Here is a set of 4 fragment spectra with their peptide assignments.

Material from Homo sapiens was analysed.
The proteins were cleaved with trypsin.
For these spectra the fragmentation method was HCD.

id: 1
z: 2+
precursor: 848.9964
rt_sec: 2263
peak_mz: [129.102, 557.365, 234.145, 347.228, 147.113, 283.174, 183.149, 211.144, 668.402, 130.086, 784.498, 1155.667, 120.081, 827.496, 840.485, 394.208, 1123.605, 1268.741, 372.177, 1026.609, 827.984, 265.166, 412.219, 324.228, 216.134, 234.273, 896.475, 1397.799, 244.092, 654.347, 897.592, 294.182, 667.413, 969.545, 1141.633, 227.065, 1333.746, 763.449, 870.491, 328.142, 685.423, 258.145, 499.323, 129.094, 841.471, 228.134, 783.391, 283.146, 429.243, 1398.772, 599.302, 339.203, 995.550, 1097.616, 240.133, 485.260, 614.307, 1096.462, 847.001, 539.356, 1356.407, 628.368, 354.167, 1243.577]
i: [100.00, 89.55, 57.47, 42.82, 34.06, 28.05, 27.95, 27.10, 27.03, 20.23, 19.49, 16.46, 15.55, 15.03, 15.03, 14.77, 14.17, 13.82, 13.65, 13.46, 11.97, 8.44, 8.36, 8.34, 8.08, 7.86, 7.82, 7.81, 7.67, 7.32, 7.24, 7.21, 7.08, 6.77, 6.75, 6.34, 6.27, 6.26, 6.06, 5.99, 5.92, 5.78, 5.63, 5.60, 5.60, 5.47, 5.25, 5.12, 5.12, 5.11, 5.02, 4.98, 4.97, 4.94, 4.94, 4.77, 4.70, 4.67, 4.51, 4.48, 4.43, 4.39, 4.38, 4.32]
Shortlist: {"(carb)-KKELEEIVQPIISK": 0.99}
Assigned peaks:
m/z 129.102: y1-18
m/z 130.086: y1-17
m/z 147.113: y1
m/z 183.149: PI-28 internal
m/z 211.144: PI internal
m/z 216.134: y2-18
m/z 228.134: VQ internal
m/z 234.145: y2
m/z 240.133: KE-18 internal
m/z 258.145: KE internal
m/z 283.174: b2-17
m/z 324.228: PII internal
m/z 339.203: QPI internal
m/z 347.228: y3
m/z 354.167: ELE-18 internal
m/z 372.177: ELE internal
m/z 412.219: b3-17
m/z 429.243: b3
m/z 485.260: LEEI internal
m/z 539.356: y5-18
m/z 557.365: y5
m/z 654.347: b5-17
m/z 667.413: y6-18
m/z 668.402: y6-17
m/z 685.423: y6
m/z 763.449: y13^2
m/z 783.391: b6-17
m/z 784.498: y7
m/z 840.485: parent-17^2
m/z 896.475: b7-17
m/z 897.592: y8
m/z 995.550: b8-17
m/z 1026.609: y9
m/z 1123.605: b9-17
m/z 1155.667: y10
m/z 1268.741: y11
m/z 1333.746: b11-17
m/z 1397.799: y12

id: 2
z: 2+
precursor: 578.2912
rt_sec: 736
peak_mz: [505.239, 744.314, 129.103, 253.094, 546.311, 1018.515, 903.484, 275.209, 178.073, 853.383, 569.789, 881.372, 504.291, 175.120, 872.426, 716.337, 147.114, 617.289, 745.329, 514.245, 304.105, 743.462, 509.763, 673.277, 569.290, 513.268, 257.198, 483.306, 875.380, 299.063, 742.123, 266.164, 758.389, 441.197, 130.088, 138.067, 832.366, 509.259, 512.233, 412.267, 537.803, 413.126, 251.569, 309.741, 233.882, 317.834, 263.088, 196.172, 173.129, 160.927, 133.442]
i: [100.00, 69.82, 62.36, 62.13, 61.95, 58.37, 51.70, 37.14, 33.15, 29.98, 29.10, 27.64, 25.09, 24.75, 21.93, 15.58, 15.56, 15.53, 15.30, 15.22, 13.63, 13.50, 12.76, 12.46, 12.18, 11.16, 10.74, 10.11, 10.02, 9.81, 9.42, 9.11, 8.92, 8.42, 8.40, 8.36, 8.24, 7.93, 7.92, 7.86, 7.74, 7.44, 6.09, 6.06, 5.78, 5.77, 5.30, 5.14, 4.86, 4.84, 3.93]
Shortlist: {"HN(deam)C(cam)FLAHKK": 0.99}
Assigned peaks:
m/z 129.103: y1-18
m/z 130.088: y1-17
m/z 147.114: y1
m/z 253.094: b2
m/z 257.198: y2-18
m/z 266.164: HK internal
m/z 275.209: y2
m/z 412.267: y3
m/z 413.126: b3
m/z 441.197: b7^2
m/z 483.306: y4
m/z 505.239: b8^2
m/z 509.763: y8^2
m/z 569.290: parent-18^2
m/z 673.277: b5
m/z 743.462: y6
m/z 744.314: b6
m/z 853.383: a7
m/z 881.372: b7
m/z 903.484: y7
m/z 1018.515: y8

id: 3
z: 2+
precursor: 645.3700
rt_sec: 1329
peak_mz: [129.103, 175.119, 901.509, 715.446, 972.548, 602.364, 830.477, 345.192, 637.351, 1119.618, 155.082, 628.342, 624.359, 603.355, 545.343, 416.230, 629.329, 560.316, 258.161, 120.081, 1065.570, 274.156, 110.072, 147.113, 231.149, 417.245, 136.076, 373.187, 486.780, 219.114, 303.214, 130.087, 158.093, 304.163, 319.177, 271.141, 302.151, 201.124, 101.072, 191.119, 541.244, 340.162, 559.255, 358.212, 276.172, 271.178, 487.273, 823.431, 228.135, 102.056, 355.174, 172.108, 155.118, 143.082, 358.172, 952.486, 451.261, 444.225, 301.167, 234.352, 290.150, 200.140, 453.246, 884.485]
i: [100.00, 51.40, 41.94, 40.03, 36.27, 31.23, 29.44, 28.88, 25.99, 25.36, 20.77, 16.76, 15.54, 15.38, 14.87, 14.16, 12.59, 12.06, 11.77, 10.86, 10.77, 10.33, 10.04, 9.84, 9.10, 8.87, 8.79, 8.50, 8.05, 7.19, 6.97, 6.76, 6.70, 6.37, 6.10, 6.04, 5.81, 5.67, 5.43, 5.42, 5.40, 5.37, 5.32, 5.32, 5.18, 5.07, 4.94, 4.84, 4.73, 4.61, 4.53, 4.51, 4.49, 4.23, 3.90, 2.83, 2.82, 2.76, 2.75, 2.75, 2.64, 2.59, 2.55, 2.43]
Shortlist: {"(ac)-KFAADAVKLER": 0.90}
Assigned peaks:
m/z 102.056: imm E
m/z 120.081: imm F
m/z 158.093: y1-17
m/z 175.119: y1
m/z 290.150: FAA internal
m/z 304.163: y2
m/z 417.245: y3
m/z 451.261: y8^2
m/z 486.780: y9^2
m/z 545.343: y4
m/z 560.316: y10^2
m/z 715.446: y6
m/z 830.477: y7
m/z 884.485: y8-17
m/z 901.509: y8
m/z 972.548: y9
m/z 1119.618: y10

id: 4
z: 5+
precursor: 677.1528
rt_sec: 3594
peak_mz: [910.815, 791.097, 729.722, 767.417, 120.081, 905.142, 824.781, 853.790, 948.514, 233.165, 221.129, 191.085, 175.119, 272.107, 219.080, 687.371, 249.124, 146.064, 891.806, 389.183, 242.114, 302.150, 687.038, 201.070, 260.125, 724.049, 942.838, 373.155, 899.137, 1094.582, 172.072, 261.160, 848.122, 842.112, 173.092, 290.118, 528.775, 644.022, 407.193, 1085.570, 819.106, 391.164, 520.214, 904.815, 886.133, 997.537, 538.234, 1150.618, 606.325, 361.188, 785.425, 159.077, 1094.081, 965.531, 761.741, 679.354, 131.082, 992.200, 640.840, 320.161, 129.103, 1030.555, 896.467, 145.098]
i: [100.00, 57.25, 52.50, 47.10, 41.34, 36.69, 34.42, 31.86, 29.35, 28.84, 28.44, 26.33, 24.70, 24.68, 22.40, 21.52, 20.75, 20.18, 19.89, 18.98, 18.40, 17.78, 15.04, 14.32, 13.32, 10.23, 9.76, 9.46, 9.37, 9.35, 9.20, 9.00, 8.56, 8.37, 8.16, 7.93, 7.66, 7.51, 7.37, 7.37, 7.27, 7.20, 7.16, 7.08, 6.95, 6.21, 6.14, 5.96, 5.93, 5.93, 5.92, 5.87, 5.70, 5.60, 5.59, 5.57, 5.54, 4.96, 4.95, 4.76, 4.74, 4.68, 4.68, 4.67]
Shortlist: {"MSATFIGNSTAIQELFKRISEQFTAMFRR selected as M+1": 0.90}
Assigned peaks:
m/z 120.081: imm F
m/z 131.082: SA-28 internal
m/z 145.098: AT-28 internal
m/z 159.077: SA internal
m/z 172.072: GN internal
m/z 173.092: AT internal
m/z 175.119: y1
m/z 191.085: a2
m/z 201.070: b2-18
m/z 219.080: b2
m/z 221.129: TF-28 internal
m/z 233.165: FI-28 internal
m/z 242.114: SAT-18 internal
m/z 249.124: TF internal
m/z 260.125: SAT internal
m/z 261.160: FI internal
m/z 272.107: b3-18
m/z 290.118: b3
m/z 302.150: ATF-18 internal
m/z 320.161: ATF internal
m/z 373.155: b4-18
m/z 391.164: b4
m/z 407.193: SATF internal
m/z 528.775: y8^2
m/z 538.234: b5
m/z 606.325: y14^3
m/z 644.022: y15^3
m/z 687.038: y16^3
m/z 687.371: y16^3+i
m/z 729.722: y17^3
m/z 767.417: y18^3
m/z 791.097: y19^3
m/z 824.781: y20^3
m/z 853.790: y21^3
m/z 891.806: y22^3
m/z 910.815: y23^3
m/z 948.514: y24^3
m/z 965.531: y15^2
m/z 997.537: y25^3
m/z 1085.570: y17-17^2
m/z 1094.081: y17^2
m/z 1094.582: y17^2+i
m/z 1150.618: y18^2